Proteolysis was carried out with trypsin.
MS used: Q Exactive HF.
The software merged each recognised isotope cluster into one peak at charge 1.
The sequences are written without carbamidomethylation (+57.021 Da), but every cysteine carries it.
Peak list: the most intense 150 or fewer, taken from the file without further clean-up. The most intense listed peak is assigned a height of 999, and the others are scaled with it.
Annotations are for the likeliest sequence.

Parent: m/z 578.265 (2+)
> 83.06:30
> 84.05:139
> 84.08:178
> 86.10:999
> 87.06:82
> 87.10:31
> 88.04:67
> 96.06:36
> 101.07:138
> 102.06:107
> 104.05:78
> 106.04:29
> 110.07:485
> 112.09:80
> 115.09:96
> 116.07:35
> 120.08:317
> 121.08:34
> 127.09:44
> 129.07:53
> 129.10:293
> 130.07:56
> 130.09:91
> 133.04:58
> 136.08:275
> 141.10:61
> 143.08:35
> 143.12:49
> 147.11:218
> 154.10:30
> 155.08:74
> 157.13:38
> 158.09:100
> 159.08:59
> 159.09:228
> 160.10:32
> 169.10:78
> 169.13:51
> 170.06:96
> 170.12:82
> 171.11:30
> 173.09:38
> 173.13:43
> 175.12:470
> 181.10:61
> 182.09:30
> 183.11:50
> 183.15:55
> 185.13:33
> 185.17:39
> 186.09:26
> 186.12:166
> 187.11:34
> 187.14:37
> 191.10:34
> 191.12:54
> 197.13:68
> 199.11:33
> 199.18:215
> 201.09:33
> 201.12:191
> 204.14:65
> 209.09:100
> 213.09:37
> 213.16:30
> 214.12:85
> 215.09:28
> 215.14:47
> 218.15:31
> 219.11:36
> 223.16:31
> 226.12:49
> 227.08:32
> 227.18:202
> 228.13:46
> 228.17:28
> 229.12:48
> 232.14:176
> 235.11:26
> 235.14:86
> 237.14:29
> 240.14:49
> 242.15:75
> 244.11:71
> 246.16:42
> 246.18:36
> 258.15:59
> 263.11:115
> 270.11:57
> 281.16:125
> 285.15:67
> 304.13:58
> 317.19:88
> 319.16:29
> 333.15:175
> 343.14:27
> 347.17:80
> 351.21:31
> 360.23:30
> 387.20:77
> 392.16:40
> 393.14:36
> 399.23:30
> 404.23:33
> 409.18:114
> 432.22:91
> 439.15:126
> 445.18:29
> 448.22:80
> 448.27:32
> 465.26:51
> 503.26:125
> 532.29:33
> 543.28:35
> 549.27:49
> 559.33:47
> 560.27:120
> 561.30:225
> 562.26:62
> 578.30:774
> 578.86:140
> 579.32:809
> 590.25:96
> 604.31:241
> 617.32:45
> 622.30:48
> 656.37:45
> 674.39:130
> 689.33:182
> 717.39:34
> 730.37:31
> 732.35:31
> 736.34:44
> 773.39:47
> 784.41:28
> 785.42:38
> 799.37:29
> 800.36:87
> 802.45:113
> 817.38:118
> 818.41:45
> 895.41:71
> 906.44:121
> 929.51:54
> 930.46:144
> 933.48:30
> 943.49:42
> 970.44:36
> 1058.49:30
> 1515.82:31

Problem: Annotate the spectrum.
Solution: 84.05 [a1] | 86.10 [immonium L/I] | 87.10 [immonium L/I isotope] | 88.04 [immonium D] | 101.07 [immonium Q] | 112.09 [immonium R-NH3] | 158.09 [y1-NH3] | 175.12 [y1] | 181.10 [a2] | 209.09 [b2] | 246.16 [y2] | 317.19 [y3] | 432.22 [y4] | 439.15 [b4] | 503.26 [y5] | 604.31 [y6] | 717.39 [y7]

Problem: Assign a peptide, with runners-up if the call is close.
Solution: [Gln->pyro-Glu]-QPDDLTADAAR
Probability correct: 0.99

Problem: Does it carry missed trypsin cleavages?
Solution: No missed cleavages.

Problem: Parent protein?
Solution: Glycerol-3-phosphate dehydrogenase (glpD1, A0ABY3Z5Z3), residues 549 to 559.

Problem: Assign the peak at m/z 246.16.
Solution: Assignment for m/z 246.16: y2, i.e. the last 2 residues (AR), charge 1+.